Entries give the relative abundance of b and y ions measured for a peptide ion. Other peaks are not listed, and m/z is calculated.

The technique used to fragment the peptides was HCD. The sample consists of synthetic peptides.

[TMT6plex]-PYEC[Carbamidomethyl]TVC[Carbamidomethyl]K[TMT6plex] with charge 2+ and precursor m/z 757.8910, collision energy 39
327.223, 0.08 <b1>
376.276, 0.60 <y1>
490.286, 0.40 <b2>
536.306, 1.00 <y2>
619.329, 0.74 <b3>
635.375, 0.49 <y3>
736.422, 0.39 <y4>
779.360, 0.39 <b4>
880.407, 0.45 <b5>
896.453, 0.59 <y5>
979.476, 0.33 <b6>
1025.496, 0.23 <y6>
1139.506, 0.16 <b7>
1188.559, 0.13 <y7>

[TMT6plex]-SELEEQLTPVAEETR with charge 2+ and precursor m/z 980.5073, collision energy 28
175.119, 0.26 <y1>
276.167, 0.87 <y2>
317.202, 0.24 <b1>
405.209, 0.33 <y3>
446.245, 0.70 <b2>
534.252, 0.11 <y4>
559.329, 0.43 <b3>
605.289, 0.21 <y5>
688.371, 0.68 <b4>
704.357, 0.05 <y6>
801.410, 1.00 <y7>
817.414, 0.59 <b5>
902.458, 0.64 <y8>
945.473, 0.55 <b6>
1015.542, 0.37 <y9>
1058.557, 0.63 <b7>
1143.600, 0.40 <y10>
1159.604, 0.91 <b8>
1272.643, 0.37 <y11>
1355.726, 0.16 <b10>
1401.686, 0.24 <y12>
1426.763, 0.05 <b11>
1514.770, 0.20 <y13>
1555.805, 0.08 <b12>
1643.812, 0.07 <y14>
1684.848, 0.11 <b13>

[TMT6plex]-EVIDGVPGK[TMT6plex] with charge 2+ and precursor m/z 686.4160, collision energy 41
359.213, 0.48 <b1>
376.276, 0.15 <y1>
433.297, 0.05 <y2>
458.281, 0.31 <b2>
530.350, 1.00 <y3>
571.365, 0.12 <b3>
629.418, 0.03 <y4>
686.392, 0.57 <b4>
743.414, 0.45 <b5>
801.467, 0.07 <y6>
842.482, 0.19 <b6>
914.551, 0.05 <y7>
996.556, 0.01 <b8>
1013.619, 0.02 <y8>

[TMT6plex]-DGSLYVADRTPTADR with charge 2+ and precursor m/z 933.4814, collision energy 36
175.119, 0.88 <y1>
290.146, 0.03 <y2>
345.197, 0.26 <b1>
361.183, 0.04 <y3>
402.219, 0.06 <b2>
408.720, 0.13 <y7++>
489.251, 0.16 <b3>
551.286, 0.02 <y10++>
559.283, 0.16 <y5>
602.335, 0.22 <b4>
603.819, 0.06 <b9++>
632.818, 0.03 <y11++>
654.343, 0.02 <b10++>
660.331, 0.12 <y6>
689.360, 0.03 <y12++>
753.393, 0.04 <b12++>
761.386, 1.00 <y14++>
765.398, 0.28 <b5>
788.912, 0.04 <b13++>
816.432, 0.11 <y7>
846.426, 0.94 <b14++>
864.466, 0.17 <b6>
935.504, 0.07 <b7>
1050.531, 0.34 <b8>
1206.632, 0.02 <b9>
1691.844, 0.05 <b14>

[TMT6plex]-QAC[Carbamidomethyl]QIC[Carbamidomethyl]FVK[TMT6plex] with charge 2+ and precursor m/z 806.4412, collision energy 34
358.229, 0.85 <b1>
376.276, 1.00 <y1>
429.266, 0.40 <b2>
475.344, 0.31 <y2>
589.297, 0.26 <b3>
622.413, 0.27 <y3>
717.355, 0.53 <b4>
782.443, 0.59 <y4>
830.439, 0.36 <b5>
895.527, 0.21 <y5>
990.470, 0.23 <b6>
1023.586, 0.09 <y6>
1137.538, 0.17 <b7>
1183.616, 0.12 <y7>
1236.607, 0.17 <b8>
1254.654, 0.24 <y8>

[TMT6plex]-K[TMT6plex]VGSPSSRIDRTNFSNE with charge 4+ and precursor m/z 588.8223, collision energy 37
148.060, 0.40 <y1>
262.103, 0.22 <y2>
294.218, 0.44 <b1++>
343.752, 0.31 <b2++>
349.135, 0.07 <y3>
372.263, 0.20 <b3++>
415.779, 0.71 <b4++>
419.927, 0.62 <b8+++>
457.622, 0.04 <b9+++>
495.965, 1.00 <b10+++>
507.821, 0.36 <b6++>
551.337, 0.20 <b7++>
581.681, 0.16 <b12+++>
619.695, 0.07 <b13+++>
669.823, 0.07 <y11++>
697.729, 0.16 <b15+++>
735.743, 0.11 <b16+++>
761.866, 0.18 <y13++>
805.382, 0.04 <y14++>
833.893, 0.18 <y15++>
867.396, 0.40 <y7>
883.427, 0.22 <y16++>
982.422, 0.09 <y8>
1095.506, 0.13 <y9>

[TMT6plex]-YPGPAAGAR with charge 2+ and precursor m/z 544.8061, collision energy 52
175.119, 0.91 <y1>
246.156, 0.08 <y2>
271.656, 0.02 <y6++>
303.178, 0.14 <y3>
374.215, 0.14 <y4>
393.234, 0.61 <b1>
445.252, 0.11 <y5>
490.286, 0.06 <b2>
542.305, 0.12 <y6>
547.308, 1.00 <b3>
599.326, 0.20 <y7>
696.379, 0.42 <y8>
715.398, 0.11 <b5>
786.435, 0.02 <b6>
843.456, 0.02 <b7>